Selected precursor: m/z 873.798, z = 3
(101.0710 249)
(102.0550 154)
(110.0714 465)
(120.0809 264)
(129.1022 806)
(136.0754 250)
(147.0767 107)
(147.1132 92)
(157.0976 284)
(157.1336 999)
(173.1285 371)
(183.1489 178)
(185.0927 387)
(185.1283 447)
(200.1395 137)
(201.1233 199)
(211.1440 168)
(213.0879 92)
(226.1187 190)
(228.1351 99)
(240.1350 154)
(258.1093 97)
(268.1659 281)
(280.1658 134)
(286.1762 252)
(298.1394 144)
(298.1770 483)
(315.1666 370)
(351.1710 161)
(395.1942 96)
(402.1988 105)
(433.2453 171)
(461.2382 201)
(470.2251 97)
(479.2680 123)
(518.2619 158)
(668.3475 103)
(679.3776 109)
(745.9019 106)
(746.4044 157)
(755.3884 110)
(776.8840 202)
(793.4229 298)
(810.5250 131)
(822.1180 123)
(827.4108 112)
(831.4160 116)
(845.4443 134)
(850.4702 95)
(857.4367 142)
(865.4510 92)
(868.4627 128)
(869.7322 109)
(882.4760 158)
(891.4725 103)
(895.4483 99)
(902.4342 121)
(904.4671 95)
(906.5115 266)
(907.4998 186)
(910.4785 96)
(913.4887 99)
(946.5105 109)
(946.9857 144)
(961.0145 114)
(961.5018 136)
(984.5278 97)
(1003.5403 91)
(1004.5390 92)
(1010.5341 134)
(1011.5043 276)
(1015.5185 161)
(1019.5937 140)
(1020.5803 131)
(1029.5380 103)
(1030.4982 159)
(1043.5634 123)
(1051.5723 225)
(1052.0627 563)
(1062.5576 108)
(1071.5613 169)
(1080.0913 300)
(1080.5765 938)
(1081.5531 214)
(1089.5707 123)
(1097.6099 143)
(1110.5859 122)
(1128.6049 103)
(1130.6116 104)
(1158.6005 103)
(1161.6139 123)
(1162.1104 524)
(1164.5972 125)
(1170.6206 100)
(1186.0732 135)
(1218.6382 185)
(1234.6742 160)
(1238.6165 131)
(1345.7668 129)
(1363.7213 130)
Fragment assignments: 147.1132 y1 +K | 351.1710 y3 +TC | 479.2680 y4 +K | 240.1350 y4^2 | 679.3776 y6 +SL | 793.4229 y7 +N | 906.5115 y8 +L | 1019.5937 y9 +L | 1234.6742 y11 +SQ | 1363.7213 y12 +E | 746.4044 y13^2 +Q | 946.5105 y17^2 | 1051.5723 y19^2 +PL | 1080.0913 y20^2 +G | 1161.6139 y21^2 +Y | 185.0927 b2 +SP | 298.1770 b3 +L | 461.2382 b4 +Y | 518.2619 b5 +G | 857.4367 b8 +PLE | 1015.5185 b10 +TG | 1128.6049 b11 +L | 129.1022 y1-H2O | 1130.6116 y10-NH3 | 1071.5613 y20-NH3^2 | 280.1658 b3-H2O | 1110.5859 b11-H2O | 157.0976 a2 | 433.2453 a4 | 268.1659 int GPL | 315.1666 int LNS | 101.0710 imm. Q | 102.0550 imm. E | 136.0754 imm. Y
Best hit: SPLYGPLETGLQESQLLNSLKTCK, 0.99
Mods: none
Intensity explained: 37%
Backbone bonds with an ion: 17 of 23
Source protein: Sel1 domain protein repeat-containing protein (Amuc_1404, B2UKV4)
Location: 22-45
Protein's organism: Akkermansia muciniphila
Neutral mass: 2618.372 Da
Termini: one end was not made by the enzyme
Residues the ladder does not order: S1-P2, P6-L7, T9-G10, S14-Q15, S19-L20, T22-C23

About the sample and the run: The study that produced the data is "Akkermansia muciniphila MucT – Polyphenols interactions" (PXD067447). Organism: Akkermansia muciniphila ATCC BAA-835. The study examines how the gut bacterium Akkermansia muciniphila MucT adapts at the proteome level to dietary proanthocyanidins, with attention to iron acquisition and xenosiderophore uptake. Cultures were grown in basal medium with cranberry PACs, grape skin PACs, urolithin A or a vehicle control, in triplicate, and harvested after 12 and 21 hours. Experimental condition: strain: MucT (ATCC BAA-835); material: cells; medium: basal medium; treatment: vehicle control; time: 21 h. The proteins had been digested by trypsin. The measurements used Orbitrap Exploris 480 as the mass spectrometer and HCD for fragmentation.